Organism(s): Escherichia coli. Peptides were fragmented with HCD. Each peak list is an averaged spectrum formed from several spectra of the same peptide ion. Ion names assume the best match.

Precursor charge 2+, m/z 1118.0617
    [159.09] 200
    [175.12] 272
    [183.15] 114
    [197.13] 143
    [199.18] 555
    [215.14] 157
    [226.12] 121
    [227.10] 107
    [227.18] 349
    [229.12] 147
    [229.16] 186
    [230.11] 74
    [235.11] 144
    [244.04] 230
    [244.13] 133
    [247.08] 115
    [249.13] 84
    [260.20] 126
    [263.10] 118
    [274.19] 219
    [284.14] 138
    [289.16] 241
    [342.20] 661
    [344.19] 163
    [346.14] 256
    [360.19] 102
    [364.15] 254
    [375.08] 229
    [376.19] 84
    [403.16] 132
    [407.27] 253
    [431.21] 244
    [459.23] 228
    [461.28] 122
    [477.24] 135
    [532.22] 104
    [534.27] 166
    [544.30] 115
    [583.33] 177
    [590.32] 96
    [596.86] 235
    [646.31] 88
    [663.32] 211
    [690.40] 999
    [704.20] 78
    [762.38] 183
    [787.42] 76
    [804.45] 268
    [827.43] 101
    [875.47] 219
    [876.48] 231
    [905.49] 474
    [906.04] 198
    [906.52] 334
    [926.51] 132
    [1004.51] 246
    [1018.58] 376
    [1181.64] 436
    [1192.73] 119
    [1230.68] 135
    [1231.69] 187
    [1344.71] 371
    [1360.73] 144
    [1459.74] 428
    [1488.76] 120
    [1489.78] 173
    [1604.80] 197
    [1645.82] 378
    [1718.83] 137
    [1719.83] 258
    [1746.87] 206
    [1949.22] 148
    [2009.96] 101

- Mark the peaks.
  260.20: y2+ | 407.27: y3+ | 690.40: y5+ | 804.45: y6+ | 905.49: y7+ | 1018.58: y8+ | 1181.64: y9+ | 1344.71: y10+ | 1459.74: y11+ | 1645.82: y12+ | 1746.87: y13+ | 227.18: b2+ | 342.20: b3+ | 590.32: b5+ | 787.42: y6-NH3+ | 199.18: a2+ | 197.13: internal-IT-H2O | 215.14: internal-IT | 229.12: internal-ID | 235.11: internal-DF-CO | 249.13: internal-FT | 263.10: internal-DF | 284.14: internal-PW | 346.14: internal-DFT-H2O | 364.15: internal-DFT | 376.19: internal-IDF | 403.16: internal-TWD | 431.21: internal-PWF | 477.24: internal-IDFT | 544.30: internal-PWFL | 159.09: immonium W

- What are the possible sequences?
  IIDFTWDYYITNPWFLK
Posterior probability: 99%
Not ruled out: n/a